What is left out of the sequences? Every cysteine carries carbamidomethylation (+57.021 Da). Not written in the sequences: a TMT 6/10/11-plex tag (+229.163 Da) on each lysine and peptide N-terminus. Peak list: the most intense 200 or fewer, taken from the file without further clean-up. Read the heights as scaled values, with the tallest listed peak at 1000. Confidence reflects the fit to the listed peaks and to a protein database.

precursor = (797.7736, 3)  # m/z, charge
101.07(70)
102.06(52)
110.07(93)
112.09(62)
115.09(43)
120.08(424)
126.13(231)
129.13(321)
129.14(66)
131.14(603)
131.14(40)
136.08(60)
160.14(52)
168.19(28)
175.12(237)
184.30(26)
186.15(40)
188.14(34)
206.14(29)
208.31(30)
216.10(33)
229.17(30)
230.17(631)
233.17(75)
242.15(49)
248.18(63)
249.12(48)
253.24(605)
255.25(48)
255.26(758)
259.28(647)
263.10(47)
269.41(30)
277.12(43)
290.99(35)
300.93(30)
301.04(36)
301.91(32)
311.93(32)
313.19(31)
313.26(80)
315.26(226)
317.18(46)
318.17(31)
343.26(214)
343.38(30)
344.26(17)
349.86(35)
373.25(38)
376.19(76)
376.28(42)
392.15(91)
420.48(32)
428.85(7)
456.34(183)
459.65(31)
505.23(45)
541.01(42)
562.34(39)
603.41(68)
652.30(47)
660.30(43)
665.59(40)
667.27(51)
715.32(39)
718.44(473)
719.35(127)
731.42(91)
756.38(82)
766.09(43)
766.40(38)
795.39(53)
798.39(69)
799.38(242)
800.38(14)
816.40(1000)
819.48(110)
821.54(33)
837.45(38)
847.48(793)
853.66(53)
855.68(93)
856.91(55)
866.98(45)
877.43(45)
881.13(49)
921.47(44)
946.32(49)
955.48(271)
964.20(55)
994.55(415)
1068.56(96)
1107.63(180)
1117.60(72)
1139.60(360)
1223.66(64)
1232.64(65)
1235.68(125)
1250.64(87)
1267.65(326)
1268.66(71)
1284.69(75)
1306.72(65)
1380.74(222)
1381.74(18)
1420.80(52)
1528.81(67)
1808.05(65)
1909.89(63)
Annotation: 175.12 [y1 +R], 719.35 [y6], 816.40 [y7 +P], 1284.69 [y11], 837.45 [y14++ +EFL], 343.26 [b1 +I], 456.34 [b2 +L], 603.41 [b3 +F], 718.44 [b4 +D], 847.48 [b5 +E], 994.55 [b6 +F], 1107.63 [b7 +L], 1235.68 [b8 +Q], 1306.72 [b9 +A], 799.38 [y7-NH3], 955.48 [y8-NH3], 1068.56 [y9-NH3], 1139.60 [y10-NH3], 1267.65 [y11-NH3], 1380.74 [y12-NH3], 315.26 [a1], 819.48 [a5], 216.10 [int(SQ)], 242.15 [int(LQ)], 249.12 [int(EF-CO)], 263.10 [int(FD)], 277.12 [int(EF)], 313.19 [int(LQA)], 376.19 [int(LFD)], 392.15 [int(FDE)], 505.23 [int(LFDE)], 101.07 [imm Q], 102.06 [imm E], 112.09 [imm R-NH3], 120.08 [imm F], 230.17 [cleaved tag], 126.13 [tag reporter], 129.13 [tag reporter], 129.14 [tag reporter], 131.14 [tag reporter], 131.14 [tag reporter], 344.26 [b1 isotope], 800.38 [y7-NH3 isotope], 1268.66 [y11-NH3 isotope], 1381.74 [y12-NH3 isotope]
Top candidate: ILFDEFLQAIRPPMSQTR
Conf.: 0.99
Molecular formula: C106[13C]4H176N27[15N]O29S
Mass error: +0.3 ppm
Bond coverage: 12 of 17
From protein: EF-hand domain-containing protein (MGAL_10B024409, A0A8B6CN84)
Position in protein: 74-91
Measured neutral mass: 2390.299 Da

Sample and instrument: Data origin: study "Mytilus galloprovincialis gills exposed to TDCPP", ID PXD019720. The material is from Mytilus galloprovincialis. Recorded for this sample: run type: fraction series; material: gills; mixed conditions: control, solvent control (acetone) and TDCPP 10 µg/L at 7 and 28 days; extract: high pH reversed-phase peptide fraction; fraction: fraction 8. Enzyme used for proteolysis: trypsin. The mass spectrometer used for acquisition was LTQ Orbitrap Elite.